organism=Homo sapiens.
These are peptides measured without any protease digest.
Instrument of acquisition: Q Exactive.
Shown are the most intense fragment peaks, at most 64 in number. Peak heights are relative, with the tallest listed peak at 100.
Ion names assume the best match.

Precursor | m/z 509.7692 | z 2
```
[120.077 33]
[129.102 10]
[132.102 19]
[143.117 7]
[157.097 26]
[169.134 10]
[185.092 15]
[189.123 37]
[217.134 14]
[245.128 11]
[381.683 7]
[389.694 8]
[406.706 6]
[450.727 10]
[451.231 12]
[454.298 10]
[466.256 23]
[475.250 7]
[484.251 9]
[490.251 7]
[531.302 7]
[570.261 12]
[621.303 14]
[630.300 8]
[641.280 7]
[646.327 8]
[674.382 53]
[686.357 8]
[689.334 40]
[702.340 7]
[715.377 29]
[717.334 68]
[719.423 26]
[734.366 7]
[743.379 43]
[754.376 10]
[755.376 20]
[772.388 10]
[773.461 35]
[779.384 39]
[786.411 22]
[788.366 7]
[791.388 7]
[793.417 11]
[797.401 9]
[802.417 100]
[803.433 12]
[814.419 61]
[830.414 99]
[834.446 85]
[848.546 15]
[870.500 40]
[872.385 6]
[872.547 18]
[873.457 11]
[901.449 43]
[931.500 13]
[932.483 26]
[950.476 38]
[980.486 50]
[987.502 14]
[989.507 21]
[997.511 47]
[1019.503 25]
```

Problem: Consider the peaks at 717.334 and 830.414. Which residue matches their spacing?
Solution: A residue mass of 113.084, that of leucine or isoleucine (L/I), matches the observed gap of 113.080.

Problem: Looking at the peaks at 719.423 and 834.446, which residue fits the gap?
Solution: The separation is 115.023, consistent with aspartate (D) at residue mass 115.027.

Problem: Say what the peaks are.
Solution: a2 = 157.097, b2 = 185.092, y2 = 189.123, b7-H2O^2 = 406.706, b8^2 = 451.231, y8^2 = 466.256, NRFL internal = 531.302, b5 = 570.261, PDNRF internal = 630.300, a6 = 689.334, b6 = 717.334, y6 = 719.423, PDNRFL internal = 743.379, a7 = 802.417, b7 = 830.414, y7 = 834.446, a8 = 873.457, b8 = 901.449, y8 = 931.500

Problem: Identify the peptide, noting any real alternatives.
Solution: SPDNRFLAV
Estimated confidence: confident